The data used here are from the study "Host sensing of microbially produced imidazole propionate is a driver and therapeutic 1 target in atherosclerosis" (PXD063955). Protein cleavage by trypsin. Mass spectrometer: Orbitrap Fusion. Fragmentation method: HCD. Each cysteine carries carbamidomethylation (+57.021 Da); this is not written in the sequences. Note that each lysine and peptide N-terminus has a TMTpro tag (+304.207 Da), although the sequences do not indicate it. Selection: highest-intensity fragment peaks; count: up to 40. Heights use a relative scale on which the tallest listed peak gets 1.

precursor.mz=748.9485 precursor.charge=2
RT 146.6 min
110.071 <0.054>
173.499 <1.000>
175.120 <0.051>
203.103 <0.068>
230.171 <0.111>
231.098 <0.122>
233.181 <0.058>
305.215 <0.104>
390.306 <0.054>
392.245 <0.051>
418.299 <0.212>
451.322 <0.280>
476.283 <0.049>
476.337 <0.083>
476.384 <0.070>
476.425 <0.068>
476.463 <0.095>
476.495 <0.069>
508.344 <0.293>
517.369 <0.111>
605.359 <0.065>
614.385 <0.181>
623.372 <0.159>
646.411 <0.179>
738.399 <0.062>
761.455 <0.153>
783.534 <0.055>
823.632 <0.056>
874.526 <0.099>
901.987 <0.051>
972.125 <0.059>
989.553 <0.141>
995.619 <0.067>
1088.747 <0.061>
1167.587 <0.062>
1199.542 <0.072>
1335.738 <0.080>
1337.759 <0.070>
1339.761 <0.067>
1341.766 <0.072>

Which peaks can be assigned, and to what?
ion	m/z
y1	451.322
y2	508.344
y3	623.372
y4	738.399
b1	418.299
b2	517.369
b3	646.411
b5	874.526
b6	989.553
y3-H2O	605.359
a1	390.306
whole tag	305.215

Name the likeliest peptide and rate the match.
LVEIDN[Deamidated]GK (confidence 0.99)

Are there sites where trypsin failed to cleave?
None were missed.

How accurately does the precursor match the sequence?
m/z (calc) = 748.9444; error = +5.4 ppm.

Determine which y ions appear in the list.
y1, y2, y3 and y4.